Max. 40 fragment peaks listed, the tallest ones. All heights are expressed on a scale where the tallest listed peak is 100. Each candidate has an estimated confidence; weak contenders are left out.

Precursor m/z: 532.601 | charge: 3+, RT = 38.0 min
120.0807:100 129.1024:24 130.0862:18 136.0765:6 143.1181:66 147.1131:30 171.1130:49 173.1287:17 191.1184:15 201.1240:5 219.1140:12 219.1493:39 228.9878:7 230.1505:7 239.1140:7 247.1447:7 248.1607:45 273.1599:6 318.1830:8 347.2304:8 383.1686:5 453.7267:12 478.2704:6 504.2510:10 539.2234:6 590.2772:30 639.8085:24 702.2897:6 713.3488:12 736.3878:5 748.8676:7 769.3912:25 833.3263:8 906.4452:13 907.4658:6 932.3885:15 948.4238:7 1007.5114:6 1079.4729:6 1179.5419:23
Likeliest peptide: AVFVGDTHGAFM(+15.99)VTK (prob. 99%)
Chemical formula: C72H110N18O21S | Bond coverage: 9 of 14 | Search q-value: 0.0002 | Observed mass: 1594.781 Da | Order not fixed by the main ion series: A1-V2, G5-D6, G9-M12
Peak labels: 120.08 is Imm-F; 129.10 is y1-H2O; 130.09 is y1-NH3; 143.12 is a2; 147.11 is y1; 171.11 is b2; 173.13 is int(VT-CO); 191.12 is int(AF-CO); 201.12 is int(VT); 219.11 is int(AF); 219.15 is int(VF-CO); 230.15 is y2-H2O; 239.11 is int(TH); 247.14 is int(VF); 248.16 is y2; 318.18 is b3; 347.23 is y3; 453.73 is y8^2; 504.25 is y9^2; 590.28 is y11^2; 639.81 is y12^2; 713.35 is y13^2; 769.39 is y7; 906.45 is y8; 1007.51 is y9; 1179.54 is y11

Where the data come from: Recorded for this sample: organism: Metallosphaera javensis and Candidatus Micrarchaeota ARM-1; material: whole cells; treatment: co-culture with symbiont ARM-1. Digestion protease: trypsin. Acquisition details: instrument Orbitrap Exploris 480, fragmentation HCD.